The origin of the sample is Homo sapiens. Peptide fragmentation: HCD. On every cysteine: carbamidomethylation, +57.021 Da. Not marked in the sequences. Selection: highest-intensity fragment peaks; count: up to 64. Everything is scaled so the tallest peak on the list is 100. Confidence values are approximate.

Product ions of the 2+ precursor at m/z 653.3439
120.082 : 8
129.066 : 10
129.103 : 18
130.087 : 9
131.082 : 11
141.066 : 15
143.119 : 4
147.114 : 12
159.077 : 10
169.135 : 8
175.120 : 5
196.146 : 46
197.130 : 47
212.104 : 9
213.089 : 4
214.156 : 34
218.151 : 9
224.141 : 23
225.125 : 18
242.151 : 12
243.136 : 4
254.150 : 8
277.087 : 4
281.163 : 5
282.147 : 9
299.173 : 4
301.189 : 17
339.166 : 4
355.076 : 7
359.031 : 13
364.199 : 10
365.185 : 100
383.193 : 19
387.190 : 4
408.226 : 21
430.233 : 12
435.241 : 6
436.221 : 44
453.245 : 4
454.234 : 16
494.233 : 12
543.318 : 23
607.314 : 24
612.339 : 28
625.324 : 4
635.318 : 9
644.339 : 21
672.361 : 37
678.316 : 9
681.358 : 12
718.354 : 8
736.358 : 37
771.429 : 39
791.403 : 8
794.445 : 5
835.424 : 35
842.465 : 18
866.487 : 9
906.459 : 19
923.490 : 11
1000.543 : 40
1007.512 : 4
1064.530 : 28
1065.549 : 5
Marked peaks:
y1-H2O 129.10
y1-NH3 130.09
int GT-CO 131.08
int GT-H2O 141.07
y1 147.11
int GT 159.08
a2 214.16
y2 218.15
b2-H2O 224.14
b2-NH3 225.13
b2 242.15
int EL 243.14
int EM(+15.99) 277.09
b3-H2O 281.16
b3-NH3 282.15
b3 299.17
y3-CH4SO 301.19
y3 365.19
b4-NH3 383.19
y4-CH4SO 430.23
b5-H2O 453.25
b5-NH3 454.23
y4 494.23
y5-CH4SO 543.32
y5 607.31
p-H2O++ 644.34
y6-CH4SO 672.36
b7-H2O 681.36
y6-H2O 718.35
y6 736.36
y7-CH4SO 771.43
b8-H2O 794.45
y7 835.42
y8-CH4SO 842.47
y8 906.46
b9-H2O 923.49
y9 1007.51
y10 1064.53
Assignment: QLGTAVELEM(+15.99)AK
Certainty: very strong, 99%
Competing matches: none found
Mods: oxidation on M10; Elemental formula: C55H96N14O20S; Calculated mass: 1304.6646 Da; Explained intensity: 65%; Protein match: Tropomodulin-3 (TMOD3, Q9NYL9); Residues: 296-307; Precursor neutral mass: 1304.673 Da; Residues the ladder does not order: Q1-L2